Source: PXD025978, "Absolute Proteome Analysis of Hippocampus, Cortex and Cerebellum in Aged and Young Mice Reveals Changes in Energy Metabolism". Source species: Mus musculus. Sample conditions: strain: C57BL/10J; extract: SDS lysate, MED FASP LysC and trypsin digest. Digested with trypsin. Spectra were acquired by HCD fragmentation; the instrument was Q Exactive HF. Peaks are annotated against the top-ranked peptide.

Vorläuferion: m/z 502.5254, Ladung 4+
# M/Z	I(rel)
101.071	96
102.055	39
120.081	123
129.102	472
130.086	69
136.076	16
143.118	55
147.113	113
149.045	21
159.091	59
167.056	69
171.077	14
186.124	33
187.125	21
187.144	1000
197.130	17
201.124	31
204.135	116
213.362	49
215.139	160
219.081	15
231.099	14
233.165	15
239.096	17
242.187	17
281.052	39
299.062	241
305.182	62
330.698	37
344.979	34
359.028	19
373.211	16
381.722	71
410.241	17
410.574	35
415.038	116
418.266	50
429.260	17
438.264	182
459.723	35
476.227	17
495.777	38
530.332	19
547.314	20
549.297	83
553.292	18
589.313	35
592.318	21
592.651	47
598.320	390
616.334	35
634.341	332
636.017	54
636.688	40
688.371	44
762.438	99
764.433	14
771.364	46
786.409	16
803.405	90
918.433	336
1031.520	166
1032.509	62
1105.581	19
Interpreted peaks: 147.113 y1 +K, 204.135 y2 +G, 305.182 y3 +T, 418.266 y4 +L, 547.314 y5 +E, 634.341 y6 +S, 762.438 y7 +K, 381.722 y7 2+, 438.264 y8 2+ +L, 495.777 y9 2+ +D, 1105.581 y10 +D, 553.292 y10 2+, 549.297 y15 3+, 598.320 y16 3+ +F, 636.017 y17 3+ +L, 215.139 b2 +TL, 129.102 y1-H2O, 130.086 y1-NH3, 186.124 y2-H2O, 201.124 y4-NH3 2+, 616.334 y6-H2O, 373.211 y7-NH3 2+, 429.260 y8-H2O 2+, 197.130 b2-H2O, 786.409 b7-NH3, 187.144 a2, 242.187 int. LK, 476.227 int. FGRD, 102.055 imm(E), 120.081 imm(F)
Best match: TLFGRDLVDDLKSELTGK [0.99]
Mods: none; Molecular formula: C88H147N23O30; Error: +2.0 ppm; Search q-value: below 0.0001; Source protein: Annexin A5 (Anxa5, P48036); Position in protein: 57-74; Measured neutral mass: 2006.072 Da